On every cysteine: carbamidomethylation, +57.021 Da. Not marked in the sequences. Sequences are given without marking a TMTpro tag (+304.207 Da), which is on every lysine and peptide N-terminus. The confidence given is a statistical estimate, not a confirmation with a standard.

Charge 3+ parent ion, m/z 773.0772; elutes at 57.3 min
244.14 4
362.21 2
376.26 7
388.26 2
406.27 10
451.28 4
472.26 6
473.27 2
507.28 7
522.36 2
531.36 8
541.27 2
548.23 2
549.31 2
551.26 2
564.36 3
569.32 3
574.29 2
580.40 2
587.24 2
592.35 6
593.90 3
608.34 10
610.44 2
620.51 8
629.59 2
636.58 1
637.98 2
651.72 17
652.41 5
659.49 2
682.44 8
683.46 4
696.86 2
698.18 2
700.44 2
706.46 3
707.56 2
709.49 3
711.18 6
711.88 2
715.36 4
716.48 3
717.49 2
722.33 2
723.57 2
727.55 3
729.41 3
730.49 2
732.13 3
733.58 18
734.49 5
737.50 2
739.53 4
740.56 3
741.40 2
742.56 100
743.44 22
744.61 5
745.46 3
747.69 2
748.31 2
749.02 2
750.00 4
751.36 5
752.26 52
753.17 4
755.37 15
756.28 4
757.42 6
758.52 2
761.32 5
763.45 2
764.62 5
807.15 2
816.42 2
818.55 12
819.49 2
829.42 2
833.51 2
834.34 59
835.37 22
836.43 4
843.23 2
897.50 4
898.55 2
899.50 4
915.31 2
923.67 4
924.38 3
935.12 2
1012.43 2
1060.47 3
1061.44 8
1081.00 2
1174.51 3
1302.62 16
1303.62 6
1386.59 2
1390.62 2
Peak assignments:
ion	m/z
y2-H2O	244.14
y4	472.26
y4 isotope	473.27
b10²⁺	593.90
b11-H2O²⁺	620.51
y6	682.44
y6 isotope	683.46
b4	706.46
y14-H2O²⁺	733.58
y14²⁺	742.56
y7-NH3	752.26
y7-NH3 isotope	753.17
b14²⁺	818.55
b6	834.34
b6 isotope	835.37
y8	897.50
y8 isotope	898.55
y18²⁺	899.50
y9	1060.47
Putative peptide: NTN(deam)AGAPPGTAYQSPLPLSR - tentative; alternatively N(deam)TNAGAPPGTAYQSPLPLSR - doubtful
The peaks do not settle the modification site.

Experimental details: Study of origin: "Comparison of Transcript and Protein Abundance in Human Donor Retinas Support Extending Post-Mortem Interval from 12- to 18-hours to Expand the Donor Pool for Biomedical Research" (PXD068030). Taxon: Homo sapiens. Digested with trypsin. Instrument: Orbitrap Eclipse, CID. Fragment masses are of low resolution, good to about 0.5 m/z.